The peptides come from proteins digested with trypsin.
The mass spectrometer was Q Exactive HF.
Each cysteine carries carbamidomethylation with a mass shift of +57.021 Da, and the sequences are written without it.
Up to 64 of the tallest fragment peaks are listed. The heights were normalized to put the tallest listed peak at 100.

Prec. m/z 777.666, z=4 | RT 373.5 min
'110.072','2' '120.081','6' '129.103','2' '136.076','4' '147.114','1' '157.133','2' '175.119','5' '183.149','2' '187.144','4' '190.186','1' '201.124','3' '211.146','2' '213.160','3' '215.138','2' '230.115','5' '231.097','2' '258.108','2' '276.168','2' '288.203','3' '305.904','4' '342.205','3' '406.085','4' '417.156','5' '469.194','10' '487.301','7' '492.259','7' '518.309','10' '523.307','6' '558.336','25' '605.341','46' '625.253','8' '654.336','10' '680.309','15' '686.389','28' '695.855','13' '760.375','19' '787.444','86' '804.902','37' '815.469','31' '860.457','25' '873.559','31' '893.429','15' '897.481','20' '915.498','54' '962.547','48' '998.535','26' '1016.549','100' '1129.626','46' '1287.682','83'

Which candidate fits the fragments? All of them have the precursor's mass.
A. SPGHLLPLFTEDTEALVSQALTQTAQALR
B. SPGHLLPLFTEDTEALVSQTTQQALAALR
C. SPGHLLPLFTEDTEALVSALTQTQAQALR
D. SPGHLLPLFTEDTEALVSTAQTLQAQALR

Answer: C, SPGHLLPLFTEDTEALVSALTQTQAQALR. The b and y ion matches total 12 for A, 9 for B, 16 for C and 12 for D.

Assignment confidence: almost certain
Marked peaks: 110.072 (immonium H); 120.081 (immonium F); 175.119 (y1); 183.149 (internal LP-CO); 187.144 (internal LT-CO); 211.146 (internal LP); 213.160 (internal LV); 215.138 (internal LT); 230.115 (internal TQ); 231.097 (internal TE); 288.203 (y2); 487.301 (y4); 492.259 (b5); 518.309 (internal PGHLL); 558.336 (y5); 605.341 (b6); 654.336 (b12++); 686.389 (y6); 695.855 (b13-H2O++); 760.375 (b14-H2O++); 787.444 (y7); 804.902 (b15++); 815.469 (b8); 897.481 (y8-H2O); 915.498 (y8); 962.547 (b9); 998.535 (y9-H2O); 1016.549 (y9); 1129.626 (y10); 1287.682 (y12)